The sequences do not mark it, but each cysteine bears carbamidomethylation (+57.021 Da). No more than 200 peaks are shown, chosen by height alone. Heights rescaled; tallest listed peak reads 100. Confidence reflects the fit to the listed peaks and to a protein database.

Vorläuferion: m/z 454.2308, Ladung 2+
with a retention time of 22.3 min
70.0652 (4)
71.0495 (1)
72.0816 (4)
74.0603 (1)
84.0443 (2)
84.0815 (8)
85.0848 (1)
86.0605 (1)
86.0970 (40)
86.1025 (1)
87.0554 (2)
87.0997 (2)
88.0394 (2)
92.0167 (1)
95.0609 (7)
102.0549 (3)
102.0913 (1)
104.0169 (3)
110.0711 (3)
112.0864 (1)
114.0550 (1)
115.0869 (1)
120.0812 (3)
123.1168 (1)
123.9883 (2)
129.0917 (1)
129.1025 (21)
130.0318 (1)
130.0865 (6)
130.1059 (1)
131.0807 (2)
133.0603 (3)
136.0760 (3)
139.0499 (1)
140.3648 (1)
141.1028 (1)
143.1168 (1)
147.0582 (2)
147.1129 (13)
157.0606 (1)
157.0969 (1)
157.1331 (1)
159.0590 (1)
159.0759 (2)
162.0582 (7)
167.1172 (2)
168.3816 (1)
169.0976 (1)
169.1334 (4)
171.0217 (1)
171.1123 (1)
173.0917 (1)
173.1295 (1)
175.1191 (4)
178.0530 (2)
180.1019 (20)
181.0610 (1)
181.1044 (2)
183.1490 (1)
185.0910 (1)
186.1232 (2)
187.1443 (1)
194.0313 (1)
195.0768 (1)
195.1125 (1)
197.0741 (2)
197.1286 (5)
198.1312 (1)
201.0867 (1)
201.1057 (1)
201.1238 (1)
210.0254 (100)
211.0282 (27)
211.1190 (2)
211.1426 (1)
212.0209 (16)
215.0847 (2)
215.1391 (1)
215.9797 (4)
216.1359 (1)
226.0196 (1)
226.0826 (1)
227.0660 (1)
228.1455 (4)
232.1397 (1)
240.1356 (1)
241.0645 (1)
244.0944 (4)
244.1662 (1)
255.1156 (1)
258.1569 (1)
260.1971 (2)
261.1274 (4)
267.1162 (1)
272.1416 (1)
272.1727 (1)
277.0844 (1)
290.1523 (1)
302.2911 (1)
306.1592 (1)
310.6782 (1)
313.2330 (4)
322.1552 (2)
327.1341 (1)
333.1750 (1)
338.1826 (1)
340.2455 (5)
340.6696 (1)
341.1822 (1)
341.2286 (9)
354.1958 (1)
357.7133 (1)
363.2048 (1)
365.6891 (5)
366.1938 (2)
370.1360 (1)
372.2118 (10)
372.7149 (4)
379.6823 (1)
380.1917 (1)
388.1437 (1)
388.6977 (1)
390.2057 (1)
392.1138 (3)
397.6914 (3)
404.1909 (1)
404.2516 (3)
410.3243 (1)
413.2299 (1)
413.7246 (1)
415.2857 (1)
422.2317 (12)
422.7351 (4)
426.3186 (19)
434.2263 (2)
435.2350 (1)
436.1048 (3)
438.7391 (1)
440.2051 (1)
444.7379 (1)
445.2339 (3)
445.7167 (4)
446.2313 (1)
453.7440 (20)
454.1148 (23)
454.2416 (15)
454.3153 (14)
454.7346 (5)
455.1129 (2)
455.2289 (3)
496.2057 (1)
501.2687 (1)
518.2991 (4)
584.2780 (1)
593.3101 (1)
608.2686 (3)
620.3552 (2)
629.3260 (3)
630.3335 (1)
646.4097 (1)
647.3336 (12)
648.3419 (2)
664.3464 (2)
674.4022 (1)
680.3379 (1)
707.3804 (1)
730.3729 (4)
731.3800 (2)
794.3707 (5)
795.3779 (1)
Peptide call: LM[Oxidation]ENGSIK
Match confidence: 0.90
Modified residues: oxidation on M2
Error: -1.1 ppm
Backbone bonds with an ion: 6 of 7
Protein's organism: Ectocarpus siliculosus
Matched peaks: {"86.0970": "imm L/I", "129.1025": "y(1)-H2O", "147.1129": "y(1)", "647.3336": "y(6)", "422.2317": "precursor-CH4SO 2+", "84.0815": "imm K-NH3", "130.0865": "y(1)-NH3", "365.6891": "y(7)-CH4SO 2+", "794.3707": "y(7)", "197.1286": "b(2)-CH4SO", "422.7351": "precursor-CH4SO 2+ M+1", "261.1274": "b(2)", "445.7167": "precursor-NH3 2+", "518.2991": "y(5)", "730.3729": "y(7)-CH4SO", "629.3260": "y(6)-H2O", "397.6914": "y(7) 2+", "404.2516": "y(4)", "102.0549": "imm E", "366.1938": "y(7)-CH4SO 2+ M+1", "260.1971": "y(2)", "731.3800": "y(7)-CH4SO M+1", "648.3419": "y(6) M+1", "87.0997": "imm L/I M+1", "87.0554": "imm N", "84.0443": "imm E-H2O", "795.3779": "y(7) M+1", "630.3335": "y(6)-H2O M+1", "388.1437": "ENGS internal", "501.2687": "y(5)-NH3", "130.1059": "y(1)-H2O M+1", "85.0848": "imm K-NH3 M+1", "198.1312": "b(2)-CH4SO M+1"}

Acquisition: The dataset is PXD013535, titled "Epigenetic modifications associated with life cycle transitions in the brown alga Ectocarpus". Organism(s): Ectocarpus siliculosus. Cleavage enzyme: trypsin. The instrument was Q Exactive HF-X, and the fragmentation method was HCD.